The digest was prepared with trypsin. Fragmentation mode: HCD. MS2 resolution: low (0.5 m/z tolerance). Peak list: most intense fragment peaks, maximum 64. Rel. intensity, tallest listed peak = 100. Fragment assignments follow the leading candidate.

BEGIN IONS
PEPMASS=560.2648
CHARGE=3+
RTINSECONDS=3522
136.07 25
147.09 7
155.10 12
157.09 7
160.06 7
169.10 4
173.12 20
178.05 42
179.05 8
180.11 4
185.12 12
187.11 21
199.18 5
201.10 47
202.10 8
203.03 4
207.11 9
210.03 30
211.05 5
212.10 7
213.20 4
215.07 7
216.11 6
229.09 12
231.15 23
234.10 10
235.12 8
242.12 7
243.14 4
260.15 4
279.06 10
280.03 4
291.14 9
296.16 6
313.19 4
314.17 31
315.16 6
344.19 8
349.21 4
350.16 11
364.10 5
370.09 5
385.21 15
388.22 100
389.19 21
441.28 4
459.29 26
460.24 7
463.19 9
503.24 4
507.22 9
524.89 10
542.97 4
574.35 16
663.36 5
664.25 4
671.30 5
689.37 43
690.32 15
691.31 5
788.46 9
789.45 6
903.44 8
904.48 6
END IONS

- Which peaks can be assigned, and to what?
  y4 = 388.22 | b2 = 201.10 | y7 = 689.37 | b3 = 314.17 | y5 = 459.29 | imm. Y = 136.07 | y4 isotope = 389.19 | a2 = 173.12 | y6 = 574.35 | y7 isotope = 690.32 | b4 = 385.21 | y2 = 234.10 | y3 = 291.14 | y8 = 788.46 | y9 = 903.44 | y5 isotope = 460.24 | y1 = 147.09 | b3-H2O = 296.16 | y8 isotope = 789.45 | y9 isotope = 904.48 | y7-H2O = 671.30 | b6 = 663.36 | y5-H2O = 441.28

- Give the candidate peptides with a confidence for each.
  AELAYDLDVDDAPGSK (0.99)

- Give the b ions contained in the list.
  b2, b3, b4 and b6.

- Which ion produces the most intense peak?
  The ion observed at m/z 388.22 is y4. It represents the last 4 residues (PGSK), charge 1+.